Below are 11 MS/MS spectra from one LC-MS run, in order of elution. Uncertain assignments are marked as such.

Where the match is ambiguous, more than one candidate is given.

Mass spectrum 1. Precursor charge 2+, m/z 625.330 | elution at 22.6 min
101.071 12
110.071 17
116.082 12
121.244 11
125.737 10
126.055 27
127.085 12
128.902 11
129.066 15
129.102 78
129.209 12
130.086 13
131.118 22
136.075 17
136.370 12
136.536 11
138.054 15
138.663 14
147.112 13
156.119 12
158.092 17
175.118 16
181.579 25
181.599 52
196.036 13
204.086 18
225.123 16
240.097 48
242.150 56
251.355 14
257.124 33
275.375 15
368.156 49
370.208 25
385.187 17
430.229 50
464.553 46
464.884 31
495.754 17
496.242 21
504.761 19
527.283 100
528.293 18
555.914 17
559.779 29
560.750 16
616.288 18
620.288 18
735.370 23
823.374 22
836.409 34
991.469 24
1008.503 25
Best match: IQQQQPPPGEK
ID confidence: 0.75
Other possibilities: nothing close
Peak identities:
101.071 12 imm(Q)
110.071 17 ?
116.082 12 ?
121.244 11 ?
125.737 10 ?
126.055 27 ?
127.085 12 ?
128.902 11 ?
129.066 15 ?
129.102 78 y1-H2O
129.209 12 ?
130.086 13 y1-NH3
131.118 22 ?
136.075 17 ?
136.370 12 ?
136.536 11 ?
138.054 15 ?
138.663 14 ?
147.112 13 y1
156.119 12 ?
158.092 17 ?
175.118 16 ?
181.579 25 ?
181.599 52 ?
196.036 13 ?
204.086 18 ?
225.123 16 b2-NH3
240.097 48 ?
242.150 56 b2
251.355 14 ?
257.124 33 ?
275.375 15 ?
368.156 49 ?
370.208 25 b3
385.187 17 ?
430.229 50 y4
464.553 46 ?
464.884 31 ?
495.754 17 y9-H2O^2
496.242 21 y9-NH3^2
504.761 19 y9^2
527.283 100 y5
528.293 18 ?
555.914 17 ?
559.779 29 y10-H2O^2
560.750 16 ?
616.288 18 ?
620.288 18 ?
735.370 23 y7-NH3
823.374 22 ?
836.409 34 ?
991.469 24 y9-NH3
1008.503 25 y9

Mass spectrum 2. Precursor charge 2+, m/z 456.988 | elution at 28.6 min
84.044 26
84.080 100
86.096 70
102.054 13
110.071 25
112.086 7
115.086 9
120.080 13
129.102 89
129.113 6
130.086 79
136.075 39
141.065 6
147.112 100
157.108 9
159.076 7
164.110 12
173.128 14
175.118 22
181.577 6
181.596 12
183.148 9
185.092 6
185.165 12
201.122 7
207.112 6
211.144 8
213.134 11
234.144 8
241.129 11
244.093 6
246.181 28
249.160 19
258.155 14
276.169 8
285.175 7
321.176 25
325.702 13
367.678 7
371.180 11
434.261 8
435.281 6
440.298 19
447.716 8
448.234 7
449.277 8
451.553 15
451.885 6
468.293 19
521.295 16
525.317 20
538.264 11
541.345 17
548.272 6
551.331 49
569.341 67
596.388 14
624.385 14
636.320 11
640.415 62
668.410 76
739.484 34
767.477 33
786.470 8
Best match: unassigned

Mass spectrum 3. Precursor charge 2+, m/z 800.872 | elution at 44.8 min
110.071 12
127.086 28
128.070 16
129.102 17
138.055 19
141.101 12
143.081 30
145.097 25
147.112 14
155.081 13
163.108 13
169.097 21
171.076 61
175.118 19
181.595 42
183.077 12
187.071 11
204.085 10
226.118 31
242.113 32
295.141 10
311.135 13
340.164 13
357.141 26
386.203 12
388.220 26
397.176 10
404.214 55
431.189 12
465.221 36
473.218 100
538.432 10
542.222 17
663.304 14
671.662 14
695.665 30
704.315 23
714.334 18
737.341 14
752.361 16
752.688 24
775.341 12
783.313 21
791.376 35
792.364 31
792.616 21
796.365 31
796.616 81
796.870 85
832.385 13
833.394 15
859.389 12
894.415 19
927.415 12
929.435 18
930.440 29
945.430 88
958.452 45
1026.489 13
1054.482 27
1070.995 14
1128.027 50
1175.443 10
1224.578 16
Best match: unknown

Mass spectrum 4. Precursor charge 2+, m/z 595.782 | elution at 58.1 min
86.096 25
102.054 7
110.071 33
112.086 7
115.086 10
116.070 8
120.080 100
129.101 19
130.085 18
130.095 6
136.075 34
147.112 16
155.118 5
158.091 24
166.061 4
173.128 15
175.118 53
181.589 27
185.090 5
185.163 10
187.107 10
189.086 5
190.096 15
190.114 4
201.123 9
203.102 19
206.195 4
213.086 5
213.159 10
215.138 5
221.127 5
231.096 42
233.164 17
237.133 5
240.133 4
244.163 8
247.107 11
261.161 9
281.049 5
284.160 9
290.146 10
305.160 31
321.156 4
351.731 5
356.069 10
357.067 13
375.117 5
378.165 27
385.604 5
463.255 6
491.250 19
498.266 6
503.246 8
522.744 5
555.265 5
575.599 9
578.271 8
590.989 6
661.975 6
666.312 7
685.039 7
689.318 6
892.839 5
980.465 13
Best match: unidentified

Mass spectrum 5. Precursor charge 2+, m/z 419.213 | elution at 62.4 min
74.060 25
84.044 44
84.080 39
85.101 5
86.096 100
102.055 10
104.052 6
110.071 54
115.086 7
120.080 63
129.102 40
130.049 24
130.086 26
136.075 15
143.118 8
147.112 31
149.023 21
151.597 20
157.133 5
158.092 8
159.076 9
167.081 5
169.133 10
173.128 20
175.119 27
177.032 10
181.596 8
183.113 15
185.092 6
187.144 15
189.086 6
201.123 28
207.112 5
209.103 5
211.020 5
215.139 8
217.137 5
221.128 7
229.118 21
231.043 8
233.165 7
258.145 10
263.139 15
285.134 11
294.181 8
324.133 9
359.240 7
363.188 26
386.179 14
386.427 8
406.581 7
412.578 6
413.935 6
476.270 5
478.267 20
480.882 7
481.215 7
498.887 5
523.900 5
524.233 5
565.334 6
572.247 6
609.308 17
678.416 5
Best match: VEMPSFK
ID confidence: 0.65
Other possibilities: nothing close
Peak identities:
74.060 25 ?
84.044 44 imm(E-H2O)
84.080 39 imm(K-NH3)
85.101 5 ?
86.096 100 ?
102.055 10 imm(E)
104.052 6 imm(M)
110.071 54 ?
115.086 7 ?
120.080 63 imm(F)
129.102 40 y1-H2O
130.049 24 ?
130.086 26 y1-NH3
136.075 15 ?
143.118 8 ?
147.112 31 y1
149.023 21 ?
151.597 20 ?
157.133 5 ?
158.092 8 ?
159.076 9 ?
167.081 5 ?
169.133 10 ?
173.128 20 ?
175.119 27 ?
177.032 10 ?
181.596 8 ?
183.113 15 ?
185.092 6 ?
187.144 15 ?
189.086 6 ?
201.123 28 a2
207.112 5 ?
209.103 5 ?
211.020 5 ?
215.139 8 ?
217.137 5 ?
221.128 7 ?
229.118 21 b2
231.043 8 ?
233.165 7 ?
258.145 10 ?
263.139 15 ?
285.134 11 ?
294.181 8 y2
324.133 9 ?
359.240 7 ?
363.188 26 ?
386.179 14 ?
386.427 8 ?
406.581 7 ?
412.578 6 ?
413.935 6 ?
476.270 5 ?
478.267 20 y4
480.882 7 ?
481.215 7 ?
498.887 5 ?
523.900 5 ?
524.233 5 ?
565.334 6 ?
572.247 6 ?
609.308 17 y5
678.416 5 ?

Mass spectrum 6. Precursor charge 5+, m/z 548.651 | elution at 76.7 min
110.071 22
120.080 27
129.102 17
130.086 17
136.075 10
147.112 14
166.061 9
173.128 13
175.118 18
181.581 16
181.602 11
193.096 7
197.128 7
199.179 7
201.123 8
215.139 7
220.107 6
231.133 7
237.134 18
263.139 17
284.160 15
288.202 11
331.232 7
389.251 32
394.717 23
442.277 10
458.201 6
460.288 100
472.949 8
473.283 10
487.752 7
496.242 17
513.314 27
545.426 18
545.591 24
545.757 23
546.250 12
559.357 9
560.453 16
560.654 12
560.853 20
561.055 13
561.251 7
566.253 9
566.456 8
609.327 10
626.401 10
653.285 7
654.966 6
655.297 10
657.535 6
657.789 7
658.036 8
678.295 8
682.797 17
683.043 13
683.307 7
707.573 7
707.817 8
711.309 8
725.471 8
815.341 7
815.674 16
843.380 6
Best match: no reliable match

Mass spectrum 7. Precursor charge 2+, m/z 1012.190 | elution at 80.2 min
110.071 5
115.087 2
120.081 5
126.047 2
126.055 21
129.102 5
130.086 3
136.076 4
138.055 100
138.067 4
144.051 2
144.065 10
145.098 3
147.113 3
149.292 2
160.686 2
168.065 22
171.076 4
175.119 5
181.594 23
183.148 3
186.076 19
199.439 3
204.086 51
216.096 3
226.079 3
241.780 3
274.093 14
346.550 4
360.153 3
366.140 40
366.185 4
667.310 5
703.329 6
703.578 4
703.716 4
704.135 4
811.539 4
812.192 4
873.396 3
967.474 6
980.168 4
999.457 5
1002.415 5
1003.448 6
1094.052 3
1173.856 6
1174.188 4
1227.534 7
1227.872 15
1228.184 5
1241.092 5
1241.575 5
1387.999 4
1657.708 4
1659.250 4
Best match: no peptide assigned

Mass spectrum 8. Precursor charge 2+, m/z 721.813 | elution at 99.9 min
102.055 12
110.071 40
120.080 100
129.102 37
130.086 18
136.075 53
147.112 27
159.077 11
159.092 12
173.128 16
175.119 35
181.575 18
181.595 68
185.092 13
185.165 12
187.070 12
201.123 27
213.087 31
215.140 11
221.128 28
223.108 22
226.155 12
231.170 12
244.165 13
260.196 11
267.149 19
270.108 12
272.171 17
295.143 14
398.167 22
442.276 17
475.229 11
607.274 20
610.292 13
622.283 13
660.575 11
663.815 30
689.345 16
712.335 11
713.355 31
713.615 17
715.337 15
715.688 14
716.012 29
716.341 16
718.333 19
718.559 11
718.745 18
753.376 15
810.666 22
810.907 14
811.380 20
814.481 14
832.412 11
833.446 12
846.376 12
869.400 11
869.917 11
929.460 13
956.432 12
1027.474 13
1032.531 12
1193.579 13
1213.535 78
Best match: not identified

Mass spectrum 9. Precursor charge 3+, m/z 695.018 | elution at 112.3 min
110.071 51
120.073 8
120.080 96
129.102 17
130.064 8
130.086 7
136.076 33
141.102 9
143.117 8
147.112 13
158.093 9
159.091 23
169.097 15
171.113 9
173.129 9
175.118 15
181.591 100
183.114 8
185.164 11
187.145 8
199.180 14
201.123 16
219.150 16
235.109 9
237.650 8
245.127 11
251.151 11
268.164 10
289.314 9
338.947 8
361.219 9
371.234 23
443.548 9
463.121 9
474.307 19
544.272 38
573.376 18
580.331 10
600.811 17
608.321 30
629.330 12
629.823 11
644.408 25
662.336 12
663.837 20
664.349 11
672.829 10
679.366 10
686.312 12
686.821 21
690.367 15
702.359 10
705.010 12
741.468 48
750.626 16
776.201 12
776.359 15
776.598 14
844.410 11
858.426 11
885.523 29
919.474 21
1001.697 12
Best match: no reliable match

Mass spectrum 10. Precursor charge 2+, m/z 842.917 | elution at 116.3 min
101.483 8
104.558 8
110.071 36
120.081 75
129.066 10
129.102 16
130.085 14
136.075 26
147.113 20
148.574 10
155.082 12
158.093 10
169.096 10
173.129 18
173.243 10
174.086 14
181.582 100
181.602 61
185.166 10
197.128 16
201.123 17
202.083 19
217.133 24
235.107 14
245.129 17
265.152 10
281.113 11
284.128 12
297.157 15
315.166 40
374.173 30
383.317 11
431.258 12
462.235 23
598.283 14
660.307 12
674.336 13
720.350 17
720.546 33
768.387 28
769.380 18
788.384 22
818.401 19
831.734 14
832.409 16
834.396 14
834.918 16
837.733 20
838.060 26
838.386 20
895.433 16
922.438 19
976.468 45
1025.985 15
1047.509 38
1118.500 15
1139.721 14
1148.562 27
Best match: unassigned

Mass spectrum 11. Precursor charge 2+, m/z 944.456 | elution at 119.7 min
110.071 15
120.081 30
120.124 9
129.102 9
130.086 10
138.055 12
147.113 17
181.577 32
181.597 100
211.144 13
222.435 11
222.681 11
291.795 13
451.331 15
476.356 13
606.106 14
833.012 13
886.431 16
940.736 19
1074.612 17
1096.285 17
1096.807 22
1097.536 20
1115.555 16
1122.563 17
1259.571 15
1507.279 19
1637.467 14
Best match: no confident match

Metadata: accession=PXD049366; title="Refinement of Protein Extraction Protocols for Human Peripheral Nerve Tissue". The sample analysed here came from Homo sapiens. Sample details: material: sural nerve tissue, fresh frozen; extract: RIPA buffer then 8 M urea, Bullet Blender; dose: 4700 µg tissue. The digest was prepared with trypsin. Note that the data were acquired on Orbitrap Eclipse with HCD fragmentation.